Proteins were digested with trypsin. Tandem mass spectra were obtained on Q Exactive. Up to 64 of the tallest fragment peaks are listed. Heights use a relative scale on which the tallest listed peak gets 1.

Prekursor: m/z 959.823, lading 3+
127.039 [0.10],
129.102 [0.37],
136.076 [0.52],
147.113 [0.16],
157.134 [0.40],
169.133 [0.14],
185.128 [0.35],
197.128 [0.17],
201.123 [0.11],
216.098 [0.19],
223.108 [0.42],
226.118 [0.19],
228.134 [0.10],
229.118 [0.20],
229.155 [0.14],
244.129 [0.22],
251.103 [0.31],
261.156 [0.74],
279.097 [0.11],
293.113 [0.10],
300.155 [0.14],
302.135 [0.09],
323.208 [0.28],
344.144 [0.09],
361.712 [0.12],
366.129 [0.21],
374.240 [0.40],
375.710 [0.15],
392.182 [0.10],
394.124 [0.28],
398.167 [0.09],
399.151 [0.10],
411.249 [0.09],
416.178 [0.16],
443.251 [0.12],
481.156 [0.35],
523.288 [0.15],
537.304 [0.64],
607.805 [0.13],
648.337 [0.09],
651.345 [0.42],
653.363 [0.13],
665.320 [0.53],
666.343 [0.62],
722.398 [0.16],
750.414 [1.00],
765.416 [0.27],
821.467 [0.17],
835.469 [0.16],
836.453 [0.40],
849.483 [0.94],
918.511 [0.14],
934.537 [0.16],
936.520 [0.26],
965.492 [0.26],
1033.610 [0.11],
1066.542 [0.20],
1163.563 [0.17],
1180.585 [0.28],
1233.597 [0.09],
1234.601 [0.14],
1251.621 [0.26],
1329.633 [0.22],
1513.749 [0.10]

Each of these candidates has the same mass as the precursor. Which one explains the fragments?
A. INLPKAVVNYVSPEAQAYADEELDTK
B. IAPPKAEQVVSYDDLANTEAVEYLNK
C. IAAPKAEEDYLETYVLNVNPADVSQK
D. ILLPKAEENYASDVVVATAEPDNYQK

The answer is B.

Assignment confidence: near certain
Interpreted peaks:
ion	m/z
y1-H2O	129.102
immonium Y	136.076
y1	147.113
a2	157.134
b2	185.128
internal DL-CO	201.123
internal NT	216.098
internal SY-CO	223.108
internal QV	228.134
internal DL	229.118
y2-NH3	244.129
internal SY	251.103
y2	261.156
internal YD	279.097
internal EY	293.113
internal DLA	300.155
internal TEA	302.135
internal PPK	323.208
internal DDL	344.144
internal SYD	366.129
y3	374.240
internal VEY	392.182
internal YDD	394.124
internal ANTE	416.178
internal SYDD	481.156
internal PPKAE	523.288
y4	537.304
y5-H2O	648.337
internal PPKAEQ	651.345
internal PKAEQV	653.363
y5	666.343
y6	765.416
b8	835.469
y7	836.453
b9	934.537
y8	965.492
b10	1033.610
y9	1066.542
y10-NH3	1163.563
y10	1180.585
y11-NH3	1234.601
y11	1251.621
b14	1513.749